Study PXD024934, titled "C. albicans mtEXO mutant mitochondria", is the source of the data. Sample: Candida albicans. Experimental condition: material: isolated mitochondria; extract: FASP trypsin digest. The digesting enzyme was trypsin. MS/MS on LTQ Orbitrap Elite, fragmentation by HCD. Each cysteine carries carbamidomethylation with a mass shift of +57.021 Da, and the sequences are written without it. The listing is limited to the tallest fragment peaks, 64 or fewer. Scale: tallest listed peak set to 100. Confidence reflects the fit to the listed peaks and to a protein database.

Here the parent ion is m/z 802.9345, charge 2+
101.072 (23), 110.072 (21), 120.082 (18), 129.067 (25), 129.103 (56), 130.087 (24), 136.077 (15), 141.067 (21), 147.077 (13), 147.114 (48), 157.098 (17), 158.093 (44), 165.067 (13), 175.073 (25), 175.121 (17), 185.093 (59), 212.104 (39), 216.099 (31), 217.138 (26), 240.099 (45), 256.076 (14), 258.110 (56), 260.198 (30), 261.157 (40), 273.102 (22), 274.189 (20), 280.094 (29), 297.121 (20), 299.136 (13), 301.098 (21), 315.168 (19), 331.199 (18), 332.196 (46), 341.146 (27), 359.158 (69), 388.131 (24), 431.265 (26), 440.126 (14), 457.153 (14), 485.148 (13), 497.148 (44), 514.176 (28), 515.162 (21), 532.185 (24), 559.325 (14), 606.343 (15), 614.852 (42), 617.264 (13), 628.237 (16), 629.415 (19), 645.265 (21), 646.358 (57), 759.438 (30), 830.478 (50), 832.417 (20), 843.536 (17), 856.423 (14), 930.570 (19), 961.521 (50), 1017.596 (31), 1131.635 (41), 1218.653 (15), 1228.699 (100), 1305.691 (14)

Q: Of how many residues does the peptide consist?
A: Number of residues: 15.

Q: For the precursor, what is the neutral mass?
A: M = (m/z − 1.00728) × 2 = 1603.854 Da.

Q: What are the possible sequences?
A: SSTTPNSSTIQQILK
P(correct): 99%

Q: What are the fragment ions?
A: [(101.07, "immonium Q"), (129.10, "y1-H2O"), (130.09, "y1-NH3"), (147.08, "a2"), (147.11, "y1"), (175.07, "b2"), (258.11, "b3-H2O"), (260.20, "y2"), (299.14, "int PNS"), (359.16, "b4-H2O"), (606.34, "y11-NH3^2+"), (614.85, "y11^2+"), (843.54, "y7"), (930.57, "y8"), (1017.60, "y9"), (1131.64, "y10"), (1228.70, "y11")]

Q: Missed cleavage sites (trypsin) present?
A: No.

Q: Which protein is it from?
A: ATPase expression protein 2, mitochondrial (CAALFM_C306740WA, Q5ADL2), residues 51 to 65.

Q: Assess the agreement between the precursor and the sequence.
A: Calculated m/z: 802.9281; error: +7.9 ppm.

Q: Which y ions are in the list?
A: y1, y2, y7, y8, y9, y10 and y11.